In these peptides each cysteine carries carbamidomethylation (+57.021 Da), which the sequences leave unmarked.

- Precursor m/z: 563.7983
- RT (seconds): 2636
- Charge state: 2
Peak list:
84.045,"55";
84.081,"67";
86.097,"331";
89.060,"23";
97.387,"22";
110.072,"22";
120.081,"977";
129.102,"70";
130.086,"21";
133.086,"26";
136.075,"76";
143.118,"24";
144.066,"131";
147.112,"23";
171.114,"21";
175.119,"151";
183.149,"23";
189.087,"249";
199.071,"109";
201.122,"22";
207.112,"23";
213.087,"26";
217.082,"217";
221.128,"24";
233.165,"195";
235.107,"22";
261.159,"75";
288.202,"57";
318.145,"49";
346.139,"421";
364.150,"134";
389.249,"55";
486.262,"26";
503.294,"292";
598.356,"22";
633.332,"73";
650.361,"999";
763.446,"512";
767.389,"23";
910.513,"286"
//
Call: DTFLFNTLR (0.99)
Modifications: none | Theoretical neutral mass: 1125.5819 Da | Bonds covered: 7 of 8 | From protein: Phosphatidylinositol-4,5-bisphosphate 4-phosphatase (NEZAVI_LOCUS8052, A0A9P0HAH3) | Protein positions: 155-163 | Precursor neutral mass: 1125.582 Da | Residues whose order the peaks leave open: D1-T2
Peak identities: imm L/I (86.097) | imm F (120.081) | y1 (175.119) | a2 (189.087) | b2-H2O (199.071) | b2 (217.082) | internal FL-CO (233.165) | internal FL (261.159) | y2 (288.202) | b3-H2O (346.139) | b3 (364.150) | y3 (389.249) | y4-NH3 (486.262) | y4 (503.294) | y5-NH3 (633.332) | y5 (650.361) | y6 (763.446) | y7 (910.513)

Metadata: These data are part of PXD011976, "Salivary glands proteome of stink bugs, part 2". Taxonomy: Nezara viridula. Proteins were proteolysed with trypsin. MS instrument: Q Exactive Plus.